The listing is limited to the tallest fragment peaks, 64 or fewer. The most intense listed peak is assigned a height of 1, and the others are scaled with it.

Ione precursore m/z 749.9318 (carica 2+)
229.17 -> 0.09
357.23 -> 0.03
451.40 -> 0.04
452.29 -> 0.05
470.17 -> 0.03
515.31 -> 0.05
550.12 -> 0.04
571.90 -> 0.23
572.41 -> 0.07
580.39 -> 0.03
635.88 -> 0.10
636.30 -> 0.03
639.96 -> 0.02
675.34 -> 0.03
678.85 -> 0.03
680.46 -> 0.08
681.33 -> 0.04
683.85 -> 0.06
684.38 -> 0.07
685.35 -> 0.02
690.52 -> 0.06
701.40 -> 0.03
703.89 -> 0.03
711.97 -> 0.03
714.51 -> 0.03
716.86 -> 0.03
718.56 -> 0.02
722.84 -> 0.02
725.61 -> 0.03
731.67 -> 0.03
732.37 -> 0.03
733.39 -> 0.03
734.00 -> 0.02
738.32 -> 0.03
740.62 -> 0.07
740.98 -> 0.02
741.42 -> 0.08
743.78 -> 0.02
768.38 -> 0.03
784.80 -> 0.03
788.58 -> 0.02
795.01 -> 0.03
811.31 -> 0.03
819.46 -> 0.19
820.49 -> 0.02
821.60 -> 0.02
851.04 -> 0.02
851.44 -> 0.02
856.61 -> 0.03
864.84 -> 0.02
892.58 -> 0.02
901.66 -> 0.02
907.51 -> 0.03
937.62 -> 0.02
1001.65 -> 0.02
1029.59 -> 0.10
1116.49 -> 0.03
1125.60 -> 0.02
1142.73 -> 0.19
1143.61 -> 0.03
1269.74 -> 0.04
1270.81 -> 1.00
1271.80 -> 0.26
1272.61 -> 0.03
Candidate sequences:
  [TMTpro]-WAQEPLLQPL	99%
PTMs: a TMTpro tag on the N-terminus
Molecular formula: C65[13C]7H112N14[15N]2O18
Matched intensity: 54%
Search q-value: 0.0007
Organism: Macaca mulatta
Peak labels:
mz,ion
1270.81,b8
1271.80,b8 isotope
1142.73,b7
819.46,b4
1029.59,b6
229.17,y2
680.46,y6
690.52,b3
452.29,y4-18
681.33,y6 isotope
1143.61,b7 isotope
357.23,y3
820.49,b4 isotope
1125.60,b7-17

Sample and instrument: Sample species: Macaca mulatta. Sample conditions: run type: fraction series; material: seminal fluid; mixed conditions: pre-THC, moderate THC, heavy THC and post-discontinuation samples plus pooled reference. The peptides come from proteins digested with trypsin. The measurements were made on Orbitrap Fusion. The fragment scans are low resolution (about ±0.5 m/z).